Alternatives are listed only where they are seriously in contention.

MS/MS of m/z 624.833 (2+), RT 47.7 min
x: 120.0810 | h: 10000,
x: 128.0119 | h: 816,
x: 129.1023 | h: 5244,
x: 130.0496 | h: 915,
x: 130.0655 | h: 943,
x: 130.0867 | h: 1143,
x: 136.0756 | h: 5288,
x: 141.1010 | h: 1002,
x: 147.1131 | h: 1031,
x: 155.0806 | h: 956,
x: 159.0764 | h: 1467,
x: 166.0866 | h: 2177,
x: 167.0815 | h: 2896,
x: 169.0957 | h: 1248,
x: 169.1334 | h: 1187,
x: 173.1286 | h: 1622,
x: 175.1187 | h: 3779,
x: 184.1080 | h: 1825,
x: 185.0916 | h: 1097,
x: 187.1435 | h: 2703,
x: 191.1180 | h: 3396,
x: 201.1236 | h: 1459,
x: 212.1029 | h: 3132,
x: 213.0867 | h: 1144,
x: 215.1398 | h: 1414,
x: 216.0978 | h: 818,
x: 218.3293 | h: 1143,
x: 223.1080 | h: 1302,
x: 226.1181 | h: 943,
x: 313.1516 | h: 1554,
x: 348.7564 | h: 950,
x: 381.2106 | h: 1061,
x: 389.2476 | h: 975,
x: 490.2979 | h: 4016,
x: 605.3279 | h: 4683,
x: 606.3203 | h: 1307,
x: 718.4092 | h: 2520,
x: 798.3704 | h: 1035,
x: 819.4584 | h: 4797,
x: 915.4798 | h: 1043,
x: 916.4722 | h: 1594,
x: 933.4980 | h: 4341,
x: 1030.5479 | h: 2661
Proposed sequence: AFPNTLDTTIR (confidence 99%)
PTMs: none
Formula: C55H89N15O18
Theoretical neutral mass: 1247.6510 Da
Explained intensity: 58%
Bonds covered: 8 of 10
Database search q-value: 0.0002
Termini: one end was not made by the enzyme
Assigned peaks:
mz,ion
120.0810,immonium F
819.4584,y7
605.3279,y5
933.4980,y8
490.2979,y4
175.1187,y1
191.1180,a2
212.1029,internal PN
187.1435,internal TL-CO
1030.5479,y9
718.4092,y6
184.1080,internal PN-CO
916.4722,y8-NH3
313.1516,internal PNT
215.1398,internal TL
915.4798,y8-H2O
389.2476,y3
216.0978,internal NT

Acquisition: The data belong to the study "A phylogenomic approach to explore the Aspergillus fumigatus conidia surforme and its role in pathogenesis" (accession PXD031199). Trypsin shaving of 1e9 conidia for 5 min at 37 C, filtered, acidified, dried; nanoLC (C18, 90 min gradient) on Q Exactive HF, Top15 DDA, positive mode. Experimental condition: material: conidial surface peptides (trypsin shaving); medium: potato dextrose agar. Cleaved with trypsin. The data come from Q Exactive HF.